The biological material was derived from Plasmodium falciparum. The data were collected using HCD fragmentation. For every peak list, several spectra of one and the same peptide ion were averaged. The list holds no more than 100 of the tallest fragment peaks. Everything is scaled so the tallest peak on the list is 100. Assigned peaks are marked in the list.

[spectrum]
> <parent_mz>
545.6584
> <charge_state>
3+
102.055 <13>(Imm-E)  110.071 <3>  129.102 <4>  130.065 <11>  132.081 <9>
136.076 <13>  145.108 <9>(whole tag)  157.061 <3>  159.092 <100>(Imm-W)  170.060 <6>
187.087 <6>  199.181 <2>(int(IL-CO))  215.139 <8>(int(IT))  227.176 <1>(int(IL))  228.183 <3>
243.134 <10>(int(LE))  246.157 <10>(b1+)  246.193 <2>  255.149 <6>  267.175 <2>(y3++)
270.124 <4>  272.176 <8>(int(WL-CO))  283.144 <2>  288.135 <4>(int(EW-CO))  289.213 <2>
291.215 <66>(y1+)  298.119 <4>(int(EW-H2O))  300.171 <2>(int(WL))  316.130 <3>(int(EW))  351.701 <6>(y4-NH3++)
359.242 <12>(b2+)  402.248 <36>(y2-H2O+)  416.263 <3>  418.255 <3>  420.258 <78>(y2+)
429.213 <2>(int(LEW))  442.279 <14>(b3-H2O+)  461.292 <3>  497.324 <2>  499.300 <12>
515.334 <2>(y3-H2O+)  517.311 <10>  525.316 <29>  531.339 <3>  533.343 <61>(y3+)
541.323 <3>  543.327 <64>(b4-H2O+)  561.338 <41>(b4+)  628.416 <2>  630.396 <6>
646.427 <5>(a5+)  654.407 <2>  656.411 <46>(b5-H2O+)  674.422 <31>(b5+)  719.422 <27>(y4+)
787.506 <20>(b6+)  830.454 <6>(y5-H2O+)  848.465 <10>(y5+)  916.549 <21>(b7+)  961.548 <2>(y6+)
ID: (+144.10)-TITTILEWLEK(+144.10), probability 0.99
Mods: an iTRAQ 4-plex tag on the N-terminus and an iTRAQ 4-plex tag on K11
Molecular formula: C71[13C]6H127N15[15N]2O21
Theoretical neutral mass: 1633.9534 Da
Backbone bonds with an ion: 9 of 10